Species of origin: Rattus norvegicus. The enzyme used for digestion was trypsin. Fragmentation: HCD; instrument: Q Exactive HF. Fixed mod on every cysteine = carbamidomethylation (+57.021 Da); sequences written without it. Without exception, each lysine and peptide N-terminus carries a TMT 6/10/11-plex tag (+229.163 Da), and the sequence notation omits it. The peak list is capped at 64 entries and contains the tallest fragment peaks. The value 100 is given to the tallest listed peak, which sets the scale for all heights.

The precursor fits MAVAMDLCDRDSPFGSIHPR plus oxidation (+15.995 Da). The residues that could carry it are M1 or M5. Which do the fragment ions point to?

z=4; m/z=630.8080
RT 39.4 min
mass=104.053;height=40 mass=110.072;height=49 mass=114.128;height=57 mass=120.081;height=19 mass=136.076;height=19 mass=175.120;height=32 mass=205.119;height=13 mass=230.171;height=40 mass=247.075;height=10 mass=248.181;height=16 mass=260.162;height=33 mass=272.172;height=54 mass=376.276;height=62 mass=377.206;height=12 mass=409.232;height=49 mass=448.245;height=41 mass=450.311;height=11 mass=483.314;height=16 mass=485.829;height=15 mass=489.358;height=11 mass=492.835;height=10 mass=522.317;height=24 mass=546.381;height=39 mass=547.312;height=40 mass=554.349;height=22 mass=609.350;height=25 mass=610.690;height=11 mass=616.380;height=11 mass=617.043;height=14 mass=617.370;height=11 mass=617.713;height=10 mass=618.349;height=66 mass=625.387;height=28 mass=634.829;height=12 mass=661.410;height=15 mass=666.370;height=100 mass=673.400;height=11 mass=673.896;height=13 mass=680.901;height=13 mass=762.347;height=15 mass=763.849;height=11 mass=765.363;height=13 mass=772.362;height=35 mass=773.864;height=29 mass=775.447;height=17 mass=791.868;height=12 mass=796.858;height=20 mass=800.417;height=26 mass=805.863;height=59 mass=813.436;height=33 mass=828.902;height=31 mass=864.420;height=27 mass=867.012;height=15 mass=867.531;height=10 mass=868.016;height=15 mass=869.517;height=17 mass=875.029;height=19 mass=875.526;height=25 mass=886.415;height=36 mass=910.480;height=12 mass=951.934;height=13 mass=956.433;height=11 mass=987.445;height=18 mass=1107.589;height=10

The site that agrees with b2 at 448.245, b3 at 547.312 and b4 at 618.349 is M1 and not M5. The site is M1, that is, M[+15.9949]AVAMDLCDRDSPFGSIHPR.

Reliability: 0.99
Annotated peaks:
mz,ion
175.120,y1
272.172,y2
409.232,y3
205.119,y3(2+)
522.317,y4
609.350,y5
666.370,y6
813.436,y7
634.829,y11(2+)
772.362,y13(2+)
828.902,y14(2+)
886.415,y15(2+)
951.934,y16(2+)
987.445,y17(2+)
377.206,b1
448.245,b2
547.312,b3
618.349,b4
864.420,b6
762.347,b11(2+)
805.863,b12(2+)
956.433,b15(2+)
763.849,y13-NH3(2+)
483.314,b3-CH4SO
554.349,b4-CH4SO
800.417,b6-CH4SO
796.858,b12-H2O(2+)
247.075,int(MD)
104.053,immonium M
110.072,immonium H
120.081,immonium F
230.171,cleaved tag